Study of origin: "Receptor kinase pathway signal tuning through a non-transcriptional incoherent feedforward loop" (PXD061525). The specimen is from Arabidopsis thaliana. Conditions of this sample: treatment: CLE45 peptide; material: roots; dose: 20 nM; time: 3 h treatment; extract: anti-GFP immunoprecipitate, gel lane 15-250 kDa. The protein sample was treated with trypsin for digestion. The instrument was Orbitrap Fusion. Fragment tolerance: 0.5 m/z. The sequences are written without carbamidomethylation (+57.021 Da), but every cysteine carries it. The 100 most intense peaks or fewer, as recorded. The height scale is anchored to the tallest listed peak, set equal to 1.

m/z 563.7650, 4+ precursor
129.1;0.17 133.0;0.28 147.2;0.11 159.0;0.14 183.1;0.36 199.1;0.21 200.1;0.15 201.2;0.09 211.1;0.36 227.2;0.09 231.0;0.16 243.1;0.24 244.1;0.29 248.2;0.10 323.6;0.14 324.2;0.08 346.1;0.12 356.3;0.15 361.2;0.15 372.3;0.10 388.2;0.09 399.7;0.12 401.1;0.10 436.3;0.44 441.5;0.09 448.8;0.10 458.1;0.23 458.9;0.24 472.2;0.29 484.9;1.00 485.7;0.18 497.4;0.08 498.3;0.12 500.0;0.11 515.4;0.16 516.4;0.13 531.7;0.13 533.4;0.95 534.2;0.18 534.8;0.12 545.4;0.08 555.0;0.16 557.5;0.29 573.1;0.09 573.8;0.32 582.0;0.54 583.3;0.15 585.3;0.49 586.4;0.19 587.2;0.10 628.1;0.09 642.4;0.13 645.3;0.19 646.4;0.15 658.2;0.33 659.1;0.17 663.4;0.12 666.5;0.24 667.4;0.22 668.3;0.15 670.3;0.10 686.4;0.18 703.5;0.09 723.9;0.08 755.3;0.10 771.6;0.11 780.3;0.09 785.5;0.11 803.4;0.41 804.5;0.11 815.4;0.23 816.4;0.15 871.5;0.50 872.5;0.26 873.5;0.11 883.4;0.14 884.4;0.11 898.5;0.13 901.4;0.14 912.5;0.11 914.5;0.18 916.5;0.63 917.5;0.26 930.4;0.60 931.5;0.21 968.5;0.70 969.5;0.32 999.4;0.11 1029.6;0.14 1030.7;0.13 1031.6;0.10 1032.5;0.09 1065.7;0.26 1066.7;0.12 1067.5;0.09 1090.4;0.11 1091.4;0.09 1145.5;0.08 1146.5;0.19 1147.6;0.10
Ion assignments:
- y8 2+, 484.9
- y9 2+, 533.4
- y8, 968.5
- b8, 930.4
- y10 2+, 582.0
- y7, 871.5
- b5, 585.3
- y7 2+, 436.3
- y8 isotope, 969.5
- b4, 472.2
- y7 isotope, 872.5
- b7, 815.4
- b8 isotope, 931.5
- y5, 645.3
- b5 isotope, 586.4
- b6, 686.4
- a1, 129.1
- b7 isotope, 816.4
- y3, 361.2
- y4, 498.3
- b9, 1090.4
- b3, 401.1
- b9 isotope, 1091.4
Plausible peptides: {"RDEAITEDCPPPPEFHSVR": "secure, 99%"}
Error: -0.8 ppm
Bonds covered: 13 of 18
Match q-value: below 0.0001
Species: Arabidopsis thaliana
Measured neutral mass: 2251.031 Da